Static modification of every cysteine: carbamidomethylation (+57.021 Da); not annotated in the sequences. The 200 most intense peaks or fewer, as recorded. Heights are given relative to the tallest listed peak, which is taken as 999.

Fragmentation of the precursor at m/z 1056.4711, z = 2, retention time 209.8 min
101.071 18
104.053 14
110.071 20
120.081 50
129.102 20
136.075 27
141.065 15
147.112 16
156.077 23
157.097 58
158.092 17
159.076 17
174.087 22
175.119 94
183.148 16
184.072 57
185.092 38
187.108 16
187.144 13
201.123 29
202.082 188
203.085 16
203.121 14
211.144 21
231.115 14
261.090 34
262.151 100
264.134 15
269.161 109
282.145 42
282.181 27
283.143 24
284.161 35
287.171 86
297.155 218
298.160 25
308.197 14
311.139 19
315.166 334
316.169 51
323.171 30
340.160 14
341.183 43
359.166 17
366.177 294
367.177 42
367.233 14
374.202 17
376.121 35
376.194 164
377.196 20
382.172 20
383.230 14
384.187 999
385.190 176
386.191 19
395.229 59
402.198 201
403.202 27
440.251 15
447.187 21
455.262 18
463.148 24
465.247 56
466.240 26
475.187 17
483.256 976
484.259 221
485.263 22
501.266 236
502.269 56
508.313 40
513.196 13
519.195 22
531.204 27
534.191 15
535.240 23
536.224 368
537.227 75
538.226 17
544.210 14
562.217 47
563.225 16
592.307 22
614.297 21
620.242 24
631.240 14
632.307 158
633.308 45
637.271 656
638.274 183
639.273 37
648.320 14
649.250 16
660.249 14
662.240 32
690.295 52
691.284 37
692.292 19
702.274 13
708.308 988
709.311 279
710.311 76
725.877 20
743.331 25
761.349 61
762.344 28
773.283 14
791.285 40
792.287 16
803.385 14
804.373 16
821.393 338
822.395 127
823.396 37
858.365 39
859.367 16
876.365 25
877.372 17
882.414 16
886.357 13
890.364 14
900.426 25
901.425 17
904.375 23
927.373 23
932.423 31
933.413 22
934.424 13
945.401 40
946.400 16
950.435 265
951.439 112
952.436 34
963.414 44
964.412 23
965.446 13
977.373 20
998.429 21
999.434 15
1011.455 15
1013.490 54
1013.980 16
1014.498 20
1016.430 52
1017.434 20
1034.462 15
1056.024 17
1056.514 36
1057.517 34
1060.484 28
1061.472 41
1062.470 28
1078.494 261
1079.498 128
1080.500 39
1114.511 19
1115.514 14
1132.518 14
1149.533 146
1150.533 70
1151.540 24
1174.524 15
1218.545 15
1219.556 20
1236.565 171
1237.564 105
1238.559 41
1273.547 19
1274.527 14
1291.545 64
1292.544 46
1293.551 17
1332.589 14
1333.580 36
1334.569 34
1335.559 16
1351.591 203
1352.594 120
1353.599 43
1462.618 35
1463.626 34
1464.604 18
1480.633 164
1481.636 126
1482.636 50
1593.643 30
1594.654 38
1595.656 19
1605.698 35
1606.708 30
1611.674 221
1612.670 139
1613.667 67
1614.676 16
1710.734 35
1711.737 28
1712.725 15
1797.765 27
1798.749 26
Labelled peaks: Imm-Q at 101.071; Imm-M at 104.053; int. SA-H2O at 141.065; y1-NH3 at 158.092; int. SA at 159.076; a2 at 174.087; y1 at 175.119; b2-H2O at 184.072; int. SV at 187.108; int. LS at 201.123; b2 at 202.082; b2+i at 203.085; int. VM-CO at 203.121; int. VM at 231.115; int. ME at 261.090; y2 at 262.151; a3 at 287.171; b3-H2O at 297.155; b3-H2O+i at 298.160; b3 at 315.166; b3+i at 316.169; y3-NH3 at 359.166; a4 at 374.202; y3 at 376.194; y3+i at 377.196; b4-H2O at 384.187; b4-H2O+i at 385.190; b4-H2O+2i at 386.191; b4 at 402.198; b4+i at 403.202; int. SVME at 447.187; int. MEDS at 463.148; int. VMED at 475.187; b5-H2O at 483.256; b5-H2O+i at 484.259; b5-H2O+2i at 485.263; b5 at 501.266; b5+i at 502.269; y4-NH3 at 519.195; y4 at 536.224; y4+i at 537.227; y4+2i at 538.226; b6-H2O at 614.297; y5-NH3 at 620.242; b6 at 632.307; b6+i at 633.308; y5 at 637.271; y5+i at 638.274; y5+2i at 639.273; y6-H2O at 690.295; y6-NH3 at 691.284; y6-NH3+i at 692.292; y6 at 708.308; y6+i at 709.311; y6+2i at 710.311; b7 at 761.349; y7-H2O at 803.385; y7-NH3 at 804.373; y7 at 821.393; y7+i at 822.395; y7+2i at 823.396; b8-H2O at 858.365; b8-H2O+i at 859.367; y8-H2O at 932.423; y8-NH3 at 933.413; y8-NH3+i at 934.424; b9-H2O at 945.401; b9-H2O+i at 946.400; y8 at 950.435; y8+i at 951.439; y8+2i at 952.436; b9 at 963.414; b9+i at 964.412; b10-H2O at 1016.430; b10-H2O+i at 1017.434; y9-H2O at 1060.484; y9-NH3 at 1061.472; y9-NH3+i at 1062.470; y9 at 1078.494; y9+i at 1079.498; y9+2i at 1080.500; y10 at 1149.533; y10+i at 1150.533; y10+2i at 1151.540; y11-H2O at 1218.545; y11-H2O+i at 1219.556; y11 at 1236.565; y11+i at 1237.564; y11+2i at 1238.559; b12-H2O at 1273.547; b12-NH3 at 1274.527; b12 at 1291.545; b12+i at 1292.544; b12+2i at 1293.551; y12-H2O at 1333.580; y12 at 1351.591; y12+i at 1352.594; y12+2i at 1353.599; y13-H2O at 1462.618; y13-H2O+i at 1463.626; y13 at 1480.633; y13+i at 1481.636; y13+2i at 1482.636; y14-NH3 at 1594.654; y14-NH3+i at 1595.656; y14 at 1611.674; y14+i at 1612.670; y14+2i at 1613.667; y14+3i at 1614.676; y15 at 1710.734; y15+i at 1711.737; y16 at 1797.765
Top hit: [+43.0058]-GTLSVMEDSAQEIATCNSR 99%
Calculated monoisotopic mass: 2110.9259 Da
Matched intensity: 83%
Bonds covered: 17 of 18
Species: Homo sapiens
Observed mass: 2110.928 Da
Residues the ladder does not order: G1-T2
Probably co-isolated: SPPLIGSESAYESFLSADDK (2+), giving y1 at 147.112; b2 at 185.092; b3 at 282.145; b4 at 395.229; b5 at 508.313; y6 at 648.320; y8 at 882.414; y9 at 1011.455; y10 at 1174.524; y12 at 1332.589; y15 at 1605.698

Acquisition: Taxonomy: Homo sapiens. Sample details: material: cell line; strain: KURAMOCHI. The protease used was trypsin. The method of fragmentation was HCD.